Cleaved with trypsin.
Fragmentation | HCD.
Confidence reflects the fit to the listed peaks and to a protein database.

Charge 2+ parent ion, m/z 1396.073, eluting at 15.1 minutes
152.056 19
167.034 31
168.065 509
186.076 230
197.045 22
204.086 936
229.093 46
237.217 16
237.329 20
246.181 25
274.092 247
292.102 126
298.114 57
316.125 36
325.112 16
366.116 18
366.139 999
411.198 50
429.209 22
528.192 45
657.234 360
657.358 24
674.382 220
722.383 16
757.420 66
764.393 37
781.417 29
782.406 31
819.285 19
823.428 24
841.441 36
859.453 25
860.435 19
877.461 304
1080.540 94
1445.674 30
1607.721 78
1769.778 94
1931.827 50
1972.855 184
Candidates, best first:
1. GGN[+2116.7564]LSVK, probability 90%
Molecular formula: C109H183N15O68
Theoretical neutral mass: 2790.1323 Da
Share of listed intensity explained: 81%
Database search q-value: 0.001
Precursor neutral mass: 2790.131 Da
Peak identities: 246.18: y2 | 229.09: b3 | 429.21: b5 | 411.20: b5-H2O | 168.07: ox HexNAc-2H2O | 186.08: ox HexNAc-H2O | 204.09: ox HexNAc | 274.09: ox NeuAc-H2O | 292.10: ox NeuAc | 366.14: ox HexHexNAc | 528.19: ox Hex2HexNAc | 657.23: ox HexHexNAcNeuAc | 674.38: Y0 | 877.46: Y1 | 1080.54: Y2